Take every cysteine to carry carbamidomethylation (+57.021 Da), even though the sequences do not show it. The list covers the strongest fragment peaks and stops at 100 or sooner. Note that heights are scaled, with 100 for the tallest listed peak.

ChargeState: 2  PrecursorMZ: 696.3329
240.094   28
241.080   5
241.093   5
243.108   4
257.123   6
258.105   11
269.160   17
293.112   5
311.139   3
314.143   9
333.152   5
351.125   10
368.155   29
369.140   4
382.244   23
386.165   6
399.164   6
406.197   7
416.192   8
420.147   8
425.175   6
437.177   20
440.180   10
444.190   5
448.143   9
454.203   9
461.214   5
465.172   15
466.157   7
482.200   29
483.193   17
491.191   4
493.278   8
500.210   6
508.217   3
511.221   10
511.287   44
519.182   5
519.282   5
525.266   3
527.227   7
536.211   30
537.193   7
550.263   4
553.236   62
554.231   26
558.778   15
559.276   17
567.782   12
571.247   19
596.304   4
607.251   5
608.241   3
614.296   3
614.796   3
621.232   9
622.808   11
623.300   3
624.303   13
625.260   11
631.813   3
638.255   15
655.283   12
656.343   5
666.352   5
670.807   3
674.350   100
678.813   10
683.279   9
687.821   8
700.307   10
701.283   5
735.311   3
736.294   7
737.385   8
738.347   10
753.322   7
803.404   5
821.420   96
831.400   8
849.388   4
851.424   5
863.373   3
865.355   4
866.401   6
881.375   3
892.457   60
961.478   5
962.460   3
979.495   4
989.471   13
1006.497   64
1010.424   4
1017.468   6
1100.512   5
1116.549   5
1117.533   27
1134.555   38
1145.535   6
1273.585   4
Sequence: EQQNAFYEILH
Certainty: 0.99
Other contenders: none
Modified residues: none
Molecular formula: C63H90N16O20
Calculated mass: 1390.6517 Da
Mass error: -0.3 ppm
Share of listed intensity explained: 68%
Bonds covered: 9 of 10
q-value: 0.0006
Protein match: Immunoglobulin G-binding protein A (spa, P38507)
Precursor neutral mass: 1390.651 Da
Cleavage: one end was not made by the enzyme
Order not fixed by the main ion series: L10-H11
Assignments: y5+ = 674.350, y6+ = 821.420, y8+ = 1006.497, b5-H2O+ = 553.236, y7+ = 892.457, y4+ = 511.287, y9+ = 1134.555, b4-H2O+ = 482.200, b3-H2O+ = 368.155, b2-H2O+ = 240.094, y9-NH3+ = 1117.533, y3+ = 382.244, b5+ = 571.247, y2+ = 269.160, y9-NH3++ = 559.276, y9-H2O++ = 558.778, y8-NH3+ = 989.471, y9++ = 567.782, b2+ = 258.105, y10-H2O++ = 622.808, b6-H2O+ = 700.307, int AFYE = 511.221, int FYE = 440.180, int QNA = 314.143, y4-H2O+ = 493.278, p-NH3++ = 687.821, int YEI = 406.197, int QQ = 257.123, b3+ = 386.165, b4+ = 500.210, int YE = 293.112, y9-H2O+ = 1116.549, y5-H2O+ = 656.343, int NAF = 333.152, int YEIL = 519.282, b6-NH3+ = 701.283, int QNAF = 461.214, y6-H2O+ = 803.404, b2-NH3+ = 241.080, b8+ = 1010.424, int QN = 243.108, b3-NH3+ = 369.140, y10++ = 631.813, y10-NH3++ = 623.300, int FY = 311.139, b7-H2O+ = 863.373, b7+ = 881.375

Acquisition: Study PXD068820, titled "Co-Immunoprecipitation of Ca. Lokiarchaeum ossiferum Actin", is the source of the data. organism=Candidatus Lokiarchaeum ossiferum. Recorded for this sample: material: formaldehyde-crosslinked cell lysate; treatment: anti-Lokiactin antibody pull-down; extract: immunoprecipitation, on-bead digest. Proteolytic enzyme: trypsin. Mass spectrometer used: timsTOF HT.